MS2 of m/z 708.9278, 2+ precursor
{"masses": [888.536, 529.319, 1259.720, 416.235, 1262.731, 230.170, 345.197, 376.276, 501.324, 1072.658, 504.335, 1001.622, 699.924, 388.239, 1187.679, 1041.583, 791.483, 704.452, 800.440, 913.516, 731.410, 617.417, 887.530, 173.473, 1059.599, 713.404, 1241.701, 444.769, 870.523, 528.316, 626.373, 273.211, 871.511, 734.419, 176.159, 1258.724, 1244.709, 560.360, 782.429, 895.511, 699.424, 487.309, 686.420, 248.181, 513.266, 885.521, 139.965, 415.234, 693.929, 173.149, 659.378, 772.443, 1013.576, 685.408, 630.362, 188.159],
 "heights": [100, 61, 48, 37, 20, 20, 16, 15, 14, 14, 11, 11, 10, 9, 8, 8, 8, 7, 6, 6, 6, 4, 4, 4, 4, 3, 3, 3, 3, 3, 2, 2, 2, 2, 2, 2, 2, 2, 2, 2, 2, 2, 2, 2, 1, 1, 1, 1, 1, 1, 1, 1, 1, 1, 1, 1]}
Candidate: (tmt)-DALPSSLQK(tmt)
Probability: 0.99
Modifications: a TMT 6/10/11-plex tag on the N-terminus and a TMT 6/10/11-plex tag on K9
Formula: C57[13C]8H111N13[15N]2O19
Error: +1.5 ppm
Matched intensity: 76%
Bond coverage: 8 of 8
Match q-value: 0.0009
Protein match: Transmembrane protein (CHLRE_13g591851v5, A0A2K3D158)
Protein positions: 10-18
Protein's organism: Chlamydomonas reinhardtii
Labelled peaks: 376.276 (y1), 504.335 (y2), 617.417 (y3), 704.452 (y4), 791.483 (y5), 888.536 (y6), 444.769 (y6++), 1001.622 (y7), 1072.658 (y8), 345.197 (b1), 416.235 (b2), 529.319 (b3), 626.373 (b4), 713.404 (b5), 800.440 (b6), 913.516 (b7), 1041.583 (b8), 487.309 (y2-NH3), 870.523 (y6-H2O), 871.511 (y6-NH3), 528.316 (y8-NH3++), 782.429 (b6-H2O), 895.511 (b7-H2O), 388.239 (a2), 501.324 (a3), 685.408 (a5), 772.443 (a6), 885.521 (a7), 699.924 (prec-H2O++), 513.266 (int(PSSLQ)), 230.170 (tag ion)

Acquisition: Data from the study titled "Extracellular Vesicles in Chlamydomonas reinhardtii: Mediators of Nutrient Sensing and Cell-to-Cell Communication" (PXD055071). Source organism: Chlamydomonas reinhardtii. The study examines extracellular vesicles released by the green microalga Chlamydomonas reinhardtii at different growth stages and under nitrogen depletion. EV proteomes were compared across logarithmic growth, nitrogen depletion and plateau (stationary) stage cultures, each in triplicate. enzyme=trypsin. Run on Orbitrap Fusion, fragmented with HCD.